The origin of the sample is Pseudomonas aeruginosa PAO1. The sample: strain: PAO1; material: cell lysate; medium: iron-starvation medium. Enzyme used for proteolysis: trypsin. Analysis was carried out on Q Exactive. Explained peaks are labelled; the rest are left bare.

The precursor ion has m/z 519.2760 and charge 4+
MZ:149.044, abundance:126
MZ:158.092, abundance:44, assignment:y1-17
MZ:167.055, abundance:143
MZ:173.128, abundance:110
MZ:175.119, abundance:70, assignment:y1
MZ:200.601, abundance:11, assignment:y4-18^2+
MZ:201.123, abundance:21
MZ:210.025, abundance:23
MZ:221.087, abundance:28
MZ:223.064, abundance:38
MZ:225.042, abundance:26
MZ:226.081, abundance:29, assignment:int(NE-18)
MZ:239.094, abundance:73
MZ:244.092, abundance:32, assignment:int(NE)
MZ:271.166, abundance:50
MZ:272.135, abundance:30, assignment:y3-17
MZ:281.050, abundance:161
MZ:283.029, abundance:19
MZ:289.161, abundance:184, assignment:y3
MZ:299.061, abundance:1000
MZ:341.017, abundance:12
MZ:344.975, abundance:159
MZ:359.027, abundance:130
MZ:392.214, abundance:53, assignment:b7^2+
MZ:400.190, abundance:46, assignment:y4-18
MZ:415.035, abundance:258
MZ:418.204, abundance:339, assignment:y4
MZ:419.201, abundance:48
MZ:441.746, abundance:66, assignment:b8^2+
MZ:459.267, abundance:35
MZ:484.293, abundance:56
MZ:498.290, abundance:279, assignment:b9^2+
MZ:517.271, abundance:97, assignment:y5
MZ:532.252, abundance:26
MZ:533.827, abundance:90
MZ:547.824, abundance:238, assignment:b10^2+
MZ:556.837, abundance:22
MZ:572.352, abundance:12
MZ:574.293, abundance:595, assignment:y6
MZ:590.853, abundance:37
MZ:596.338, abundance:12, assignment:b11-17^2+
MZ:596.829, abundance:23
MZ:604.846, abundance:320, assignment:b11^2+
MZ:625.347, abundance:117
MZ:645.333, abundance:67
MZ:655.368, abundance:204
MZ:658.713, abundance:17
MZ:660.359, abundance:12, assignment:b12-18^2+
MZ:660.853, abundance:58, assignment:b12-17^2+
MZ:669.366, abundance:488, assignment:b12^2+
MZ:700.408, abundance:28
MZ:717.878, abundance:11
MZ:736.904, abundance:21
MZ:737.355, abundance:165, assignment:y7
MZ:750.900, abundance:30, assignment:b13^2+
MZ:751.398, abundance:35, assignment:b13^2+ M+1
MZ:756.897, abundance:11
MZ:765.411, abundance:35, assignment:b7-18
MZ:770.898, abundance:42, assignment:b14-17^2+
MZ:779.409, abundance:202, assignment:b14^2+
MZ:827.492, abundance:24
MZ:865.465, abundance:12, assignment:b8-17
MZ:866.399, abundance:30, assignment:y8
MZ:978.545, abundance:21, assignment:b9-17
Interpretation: RANAVRDVLVNEYGVEGGR - 99%
Molecular formula: C87H144N30O29
Calculated mass: 2073.0715 Da
Species: Pseudomonas aeruginosa
Observed mass: 2073.075 Da